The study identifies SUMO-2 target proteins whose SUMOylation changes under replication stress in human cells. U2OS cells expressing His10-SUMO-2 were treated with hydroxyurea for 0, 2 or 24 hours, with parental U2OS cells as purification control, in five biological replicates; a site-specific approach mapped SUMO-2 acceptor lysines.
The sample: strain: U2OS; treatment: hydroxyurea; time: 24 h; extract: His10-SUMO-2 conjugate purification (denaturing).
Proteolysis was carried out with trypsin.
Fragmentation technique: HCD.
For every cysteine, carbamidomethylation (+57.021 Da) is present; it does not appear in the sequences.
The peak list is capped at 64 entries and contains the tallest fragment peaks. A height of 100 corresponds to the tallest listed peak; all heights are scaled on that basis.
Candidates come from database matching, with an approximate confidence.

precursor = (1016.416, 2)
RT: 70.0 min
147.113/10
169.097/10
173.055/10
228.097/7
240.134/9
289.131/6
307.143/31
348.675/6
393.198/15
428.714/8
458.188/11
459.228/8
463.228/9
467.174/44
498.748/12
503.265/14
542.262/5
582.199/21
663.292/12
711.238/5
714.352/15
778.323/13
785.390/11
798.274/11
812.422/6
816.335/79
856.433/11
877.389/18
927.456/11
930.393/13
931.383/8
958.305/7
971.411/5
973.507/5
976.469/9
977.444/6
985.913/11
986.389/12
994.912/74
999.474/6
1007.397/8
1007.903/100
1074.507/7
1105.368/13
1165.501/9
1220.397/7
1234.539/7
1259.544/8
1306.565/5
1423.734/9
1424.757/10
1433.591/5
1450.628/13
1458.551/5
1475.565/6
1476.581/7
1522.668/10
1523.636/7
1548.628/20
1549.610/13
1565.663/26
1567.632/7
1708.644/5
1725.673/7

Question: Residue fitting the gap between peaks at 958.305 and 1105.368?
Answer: A gap of 147.063 fits phenylalanine (F), residue mass 147.068.

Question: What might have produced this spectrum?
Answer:
1. [Carbamyl]-ELDGVVRDFCSEDCCK [0.99]

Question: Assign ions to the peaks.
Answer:
| m/z | ion |
|---|---|
| 147.113 | y1 |
| 173.055 | b1 |
| 289.131 | y2-H2O |
| 307.143 | y2 |
| 458.188 | b4 |
| 467.174 | y3 |
| 582.199 | y4 |
| 711.238 | y5 |
| 798.274 | y6 |
| 812.422 | b7 |
| 816.335 | y13(2+) |
| 927.456 | b8 |
| 930.393 | y15(2+) |
| 958.305 | y7 |
| 1007.397 | prec-H2O(2+) |
| 1007.903 | prec-NH3(2+) |
| 1074.507 | b9 |
| 1105.368 | y8 |
| 1220.397 | y9 |
| 1234.539 | b10 |
| 1433.591 | b12-NH3 |
| 1450.628 | b12 |
| 1458.551 | y11-NH3 |
| 1475.565 | y11 |
| 1476.581 | y11 13C |
| 1548.628 | b13-NH3 |
| 1565.663 | b13 |
| 1708.644 | b14-NH3 |
| 1725.673 | b14 |

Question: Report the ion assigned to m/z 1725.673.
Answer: The ion b14 accounts for m/z 1725.673: the first 14 residues (ELDGVVRDFCSEDC), charge 1+.

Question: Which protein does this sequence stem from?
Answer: Zinc finger MYM-type protein 2 (ZMYM2, Q9UBW7), residues 741 to 756.

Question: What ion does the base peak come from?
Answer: The signal at m/z 1007.903 corresponds to prec-NH3(2+), namely the whole peptide after loss of ammonia.

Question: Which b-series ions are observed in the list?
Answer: b1, b4, b7, b8, b9, b10, b12, b13 and b14.